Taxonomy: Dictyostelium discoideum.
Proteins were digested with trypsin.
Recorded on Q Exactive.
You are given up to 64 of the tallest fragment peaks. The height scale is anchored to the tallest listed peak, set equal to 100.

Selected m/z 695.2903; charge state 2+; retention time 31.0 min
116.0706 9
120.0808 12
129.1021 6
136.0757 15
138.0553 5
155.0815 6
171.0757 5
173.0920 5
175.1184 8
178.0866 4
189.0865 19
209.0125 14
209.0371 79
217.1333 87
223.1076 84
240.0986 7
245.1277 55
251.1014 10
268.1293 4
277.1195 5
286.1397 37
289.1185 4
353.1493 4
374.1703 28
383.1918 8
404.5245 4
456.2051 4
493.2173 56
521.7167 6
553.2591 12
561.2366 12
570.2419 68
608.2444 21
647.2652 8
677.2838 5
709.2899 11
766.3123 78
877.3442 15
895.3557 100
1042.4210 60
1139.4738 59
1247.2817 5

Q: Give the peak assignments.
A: y1 = 175.12; y4 = 493.22; y5 = 608.24; y6 = 709.29; y7 = 766.31; y8 = 895.36; y9 = 1042.42; y9 2+ = 521.72; y10 = 1139.47; y10 2+ = 570.24; b2 = 251.10; y8-H2O = 877.34; y10-H2O 2+ = 561.24; a2 = 223.11; PF-CO internal = 217.13; PF internal = 245.13; FE internal = 277.12; PFE internal = 374.17; PFEGTD internal = 647.27; immonium F = 120.08; immonium Y = 136.08

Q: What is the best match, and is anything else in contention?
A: SYPFEGTDGTC[+57.0215]R
Estimated probability: 99%
Next best: -

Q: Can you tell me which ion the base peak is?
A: It is y8 at m/z 895.3557: the last 8 residues (EGTDGTCR), charge 1+.